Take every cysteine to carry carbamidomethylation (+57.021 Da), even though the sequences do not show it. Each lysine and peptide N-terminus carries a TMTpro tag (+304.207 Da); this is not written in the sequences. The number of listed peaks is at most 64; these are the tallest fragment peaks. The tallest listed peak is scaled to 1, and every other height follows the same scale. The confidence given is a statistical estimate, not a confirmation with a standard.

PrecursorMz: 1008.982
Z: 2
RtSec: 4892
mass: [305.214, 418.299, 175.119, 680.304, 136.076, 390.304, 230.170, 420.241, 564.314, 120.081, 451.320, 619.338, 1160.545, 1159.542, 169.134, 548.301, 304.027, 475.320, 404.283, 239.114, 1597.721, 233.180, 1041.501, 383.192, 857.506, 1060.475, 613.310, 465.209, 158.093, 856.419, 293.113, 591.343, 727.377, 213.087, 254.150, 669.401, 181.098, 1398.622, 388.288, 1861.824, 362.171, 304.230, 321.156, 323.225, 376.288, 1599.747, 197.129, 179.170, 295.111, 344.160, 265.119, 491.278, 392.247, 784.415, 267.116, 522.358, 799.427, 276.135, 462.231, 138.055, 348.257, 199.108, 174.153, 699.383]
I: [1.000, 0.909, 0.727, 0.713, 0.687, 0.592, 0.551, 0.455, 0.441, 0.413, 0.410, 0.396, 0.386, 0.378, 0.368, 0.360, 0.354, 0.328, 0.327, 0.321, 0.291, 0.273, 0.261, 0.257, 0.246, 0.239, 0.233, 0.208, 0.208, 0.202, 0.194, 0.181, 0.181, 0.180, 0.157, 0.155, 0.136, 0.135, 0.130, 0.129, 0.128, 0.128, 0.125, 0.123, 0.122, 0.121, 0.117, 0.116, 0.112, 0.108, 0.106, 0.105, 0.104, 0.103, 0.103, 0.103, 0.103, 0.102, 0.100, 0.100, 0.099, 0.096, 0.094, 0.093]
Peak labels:
| m/z | ion |
|---|---|
| 175.119 | y1+ |
| 613.310 | y4+ |
| 420.241 | b1+ |
| 491.278 | b2+ |
| 548.301 | b3+ |
| 619.338 | b4+ |
| 158.093 | y1-NH3+ |
| 321.156 | y2-NH3+ |
| 799.427 | b6-H2O+ |
| 392.247 | a1+ |
| 591.343 | a4+ |
| 344.160 | int. PTY-H2O |
| 362.171 | int. PTY |
| 120.081 | F immonium |
| 136.076 | Y immonium |
| 305.214 | whole tag |
Match: DAGAPTYMYEFQYR isolated at M+1
Assignment confidence: 0.80
Neutral mass: 2015.949 Da (M+1 peak)

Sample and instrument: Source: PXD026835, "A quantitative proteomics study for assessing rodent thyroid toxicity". The sample was taken from Rattus norvegicus. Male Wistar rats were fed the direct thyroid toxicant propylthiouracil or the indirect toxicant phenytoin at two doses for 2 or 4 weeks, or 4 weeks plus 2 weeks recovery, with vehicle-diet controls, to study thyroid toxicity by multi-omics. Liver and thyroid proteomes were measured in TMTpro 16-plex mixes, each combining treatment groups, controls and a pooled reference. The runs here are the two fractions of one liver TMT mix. Sample conditions: strain: Wistar (RjHan:WI), male; material: liver; fraction: 2. The enzyme used for digestion was trypsin. Instrument: Q Exactive HF, HCD.